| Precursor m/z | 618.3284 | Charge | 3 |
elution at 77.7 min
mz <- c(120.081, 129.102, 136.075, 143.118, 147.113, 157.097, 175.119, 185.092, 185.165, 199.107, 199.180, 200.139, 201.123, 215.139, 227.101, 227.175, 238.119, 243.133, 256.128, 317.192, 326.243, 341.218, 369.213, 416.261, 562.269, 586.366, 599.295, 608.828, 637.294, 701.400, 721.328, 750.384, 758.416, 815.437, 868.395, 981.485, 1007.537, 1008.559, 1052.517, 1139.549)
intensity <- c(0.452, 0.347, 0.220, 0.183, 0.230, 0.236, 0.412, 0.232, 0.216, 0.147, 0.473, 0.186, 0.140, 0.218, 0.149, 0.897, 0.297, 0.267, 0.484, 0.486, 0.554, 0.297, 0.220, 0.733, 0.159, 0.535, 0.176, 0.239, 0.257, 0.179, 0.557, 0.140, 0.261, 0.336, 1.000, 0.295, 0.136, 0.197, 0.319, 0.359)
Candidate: ILVIC[Carbamidomethyl]GPGNNGGDGLVAAR
Confidence: 0.99
Theoretical neutral mass: 1851.9625 Da
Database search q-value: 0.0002
Precursor neutral mass: 1851.963 Da
Assigned peaks: 175.119 y1, 317.192 y3, 416.261 y4, 586.366 y6, 758.416 y8, 815.437 y9, 599.295 y13²⁺, 227.175 b2, 326.243 b3, 199.180 a2, 341.218 internal GLVA

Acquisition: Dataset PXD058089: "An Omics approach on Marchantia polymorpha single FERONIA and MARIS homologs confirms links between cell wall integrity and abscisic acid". Sample species: Marchantia polymorpha. Sample details: run type: fraction series; material: thallus with rhizoids; pooled conditions: Tak-1, Tak-2, Mpfer-1, Mpmri-1; extract: strong cation exchange fractionation; fraction: SCX fraction 7. Cleaved with trypsin. Mass spectrometer Q Exactive Plus, fragmentation HCD.